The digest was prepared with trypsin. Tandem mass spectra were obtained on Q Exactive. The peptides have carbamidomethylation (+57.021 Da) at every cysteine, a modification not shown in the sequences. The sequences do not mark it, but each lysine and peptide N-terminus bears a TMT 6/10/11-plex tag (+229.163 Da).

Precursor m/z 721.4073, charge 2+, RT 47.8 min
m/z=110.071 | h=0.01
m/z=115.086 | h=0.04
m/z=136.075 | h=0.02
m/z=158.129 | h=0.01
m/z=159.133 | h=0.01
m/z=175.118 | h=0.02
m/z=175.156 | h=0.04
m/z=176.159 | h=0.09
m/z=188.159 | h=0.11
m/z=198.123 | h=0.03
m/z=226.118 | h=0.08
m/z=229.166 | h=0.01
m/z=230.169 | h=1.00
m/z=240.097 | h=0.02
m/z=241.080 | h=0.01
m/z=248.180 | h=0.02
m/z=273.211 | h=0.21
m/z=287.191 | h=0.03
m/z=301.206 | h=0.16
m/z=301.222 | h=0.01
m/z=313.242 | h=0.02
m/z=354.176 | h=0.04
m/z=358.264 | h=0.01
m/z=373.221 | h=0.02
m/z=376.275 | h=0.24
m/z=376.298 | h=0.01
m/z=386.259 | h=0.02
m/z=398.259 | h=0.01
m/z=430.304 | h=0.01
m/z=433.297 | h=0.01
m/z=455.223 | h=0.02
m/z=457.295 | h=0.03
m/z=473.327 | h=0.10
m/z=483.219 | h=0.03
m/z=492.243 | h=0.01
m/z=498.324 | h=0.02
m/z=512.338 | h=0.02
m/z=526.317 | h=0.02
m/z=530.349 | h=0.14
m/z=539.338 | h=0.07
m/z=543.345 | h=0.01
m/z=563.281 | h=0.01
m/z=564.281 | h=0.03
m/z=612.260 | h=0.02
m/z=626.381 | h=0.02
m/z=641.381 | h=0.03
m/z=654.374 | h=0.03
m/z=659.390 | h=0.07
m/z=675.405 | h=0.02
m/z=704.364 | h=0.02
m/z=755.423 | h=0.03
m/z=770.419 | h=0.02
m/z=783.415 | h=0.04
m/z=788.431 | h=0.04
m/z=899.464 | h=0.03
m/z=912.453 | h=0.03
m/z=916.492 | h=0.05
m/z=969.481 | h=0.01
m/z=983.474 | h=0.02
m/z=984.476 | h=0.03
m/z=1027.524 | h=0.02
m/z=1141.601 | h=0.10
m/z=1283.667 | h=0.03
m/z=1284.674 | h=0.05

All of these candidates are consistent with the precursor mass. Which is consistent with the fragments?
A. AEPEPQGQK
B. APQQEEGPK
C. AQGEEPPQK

Select B (APQQEEGPK).

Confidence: 0.99
Annotated peaks: y1+ +K 376.275, y2+ +P 473.327, y3+ +G 530.349, y4+ +E 659.390, y5+ +E 788.431, y6+ +Q 916.492, y8+ +PQ 1141.601, b1+ +A 301.206, b2+ +P 398.259, b3+ +Q 526.317, b4+ +Q 654.374, b5+ +E 783.415, b6+ +E 912.453, b7+ +G 969.481, y1-H2O+ 358.264, y3-H2O+ 512.338, y4-H2O+ 641.381, y5-H2O+ 770.419, y6-NH3+ 899.464, y7-NH3+ 1027.524, a1+ 273.211, a3+ 498.324, a4+ 626.381, a5+ 755.423, internal PQQ 354.176, internal PQQE 483.219, internal PQQEE 612.260, tag ion 230.169